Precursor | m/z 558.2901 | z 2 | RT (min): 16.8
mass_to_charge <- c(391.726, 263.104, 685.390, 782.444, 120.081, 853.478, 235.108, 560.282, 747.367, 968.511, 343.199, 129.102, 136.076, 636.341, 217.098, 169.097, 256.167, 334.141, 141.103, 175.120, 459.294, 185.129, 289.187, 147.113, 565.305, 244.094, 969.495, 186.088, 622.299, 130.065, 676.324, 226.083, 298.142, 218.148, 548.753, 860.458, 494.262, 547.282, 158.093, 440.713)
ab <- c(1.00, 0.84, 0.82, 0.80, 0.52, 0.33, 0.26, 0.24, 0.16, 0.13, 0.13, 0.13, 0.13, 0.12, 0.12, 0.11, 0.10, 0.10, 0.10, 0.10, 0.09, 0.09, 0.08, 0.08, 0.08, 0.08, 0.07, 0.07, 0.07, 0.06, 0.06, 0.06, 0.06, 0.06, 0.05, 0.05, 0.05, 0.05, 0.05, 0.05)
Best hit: FDAPPEAVAAK
Confidence: 99%
PTMs: none
Chemical formula: C51H78N12O16
Calculated mass: 1114.5659 Da
Precursor mass error: -0.2 ppm
Share of listed intensity explained: 75%
Backbone bonds with an ion: 8 of 10
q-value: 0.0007
Observed mass: 1114.566 Da
Residues whose order the peaks leave open: P5-E6, A7-V8
Peak assignments:
- y8(2+), 391.726
- b2, 263.104
- y7, 685.390
- y8, 782.444
- imm. F, 120.081
- y9, 853.478
- a2, 235.108
- y10, 968.511
- y7(2+), 343.199
- y1-H2O, 129.102
- int AP, 169.097
- b3, 334.141
- int AP-CO, 141.103
- y5, 459.294
- y3, 289.187
- y1, 147.113
- int PEA, 298.142
- y2, 218.148
- int PPEAV, 494.262

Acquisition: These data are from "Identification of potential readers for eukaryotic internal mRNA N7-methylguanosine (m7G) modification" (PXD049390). Taxonomy: Homo sapiens. Experimental condition: strain: HepG2; material: cell lysate; extract: biotinylated RNA probe streptavidin pull-down; fraction: gel band 10. Digest: trypsin. Data were collected on Orbitrap Fusion Lumos.